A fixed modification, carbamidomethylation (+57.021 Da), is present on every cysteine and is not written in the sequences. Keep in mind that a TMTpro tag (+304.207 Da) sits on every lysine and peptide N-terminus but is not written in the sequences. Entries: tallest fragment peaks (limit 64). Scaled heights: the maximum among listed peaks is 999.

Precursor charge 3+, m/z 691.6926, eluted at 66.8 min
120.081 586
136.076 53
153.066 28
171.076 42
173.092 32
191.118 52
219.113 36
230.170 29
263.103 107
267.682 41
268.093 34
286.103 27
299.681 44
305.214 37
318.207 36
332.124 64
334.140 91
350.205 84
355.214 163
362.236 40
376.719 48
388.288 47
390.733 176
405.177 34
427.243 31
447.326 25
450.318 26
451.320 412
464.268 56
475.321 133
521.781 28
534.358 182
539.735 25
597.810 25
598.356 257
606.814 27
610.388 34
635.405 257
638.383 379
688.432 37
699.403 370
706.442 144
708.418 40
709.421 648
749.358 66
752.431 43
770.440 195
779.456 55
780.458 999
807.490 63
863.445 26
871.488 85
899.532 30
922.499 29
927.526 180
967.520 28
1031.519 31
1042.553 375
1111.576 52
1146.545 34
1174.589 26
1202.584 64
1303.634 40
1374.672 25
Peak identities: y1 (451.320), y2 (598.356), y2^2 (299.681), y3 (699.403), y3^2 (350.205), y4 (770.440), y5 (871.488), y6 (1031.519), y7 (1146.545), b1 (362.236), b2 (475.321), b3 (638.383), b4 (709.421), b5 (780.458), b6 (927.526), b7 (1042.553), b8 (1202.584), b9 (1303.634), b10 (1374.672), y2-CH4SO (534.358), y2-CH4SO^2 (267.682), y3-CH4SO (635.405), y3-CH4SO^2 (318.207), y4-CH4SO (706.442), y4-H2O (752.431), y4-H2O^2 (376.719), y5-CH4SO (807.490), y5-H2O^2 (427.243), y6-CH4SO (967.520), a2 (447.326), a3 (610.388), a6 (899.532), a8 (1174.589), int TA (173.092), int AF-CO (191.118), int AF (219.113), int FD (263.103), int AFD (334.140), int AAFD (405.177), Imm-F (120.081), Imm-Y (136.076), whole tag (305.214)
Ranking:
1. GLYAAFDCTATM[+15.9949]K - 0.99
Modifications: oxidation on M12
Monoisotopic mass: 2072.0568 Da
Cleavages seen: 12 of 12
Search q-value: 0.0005

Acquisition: In terms of species, the sample is from Mus musculus. The peptides come from proteins digested with trypsin. Peptides were fragmented with HCD.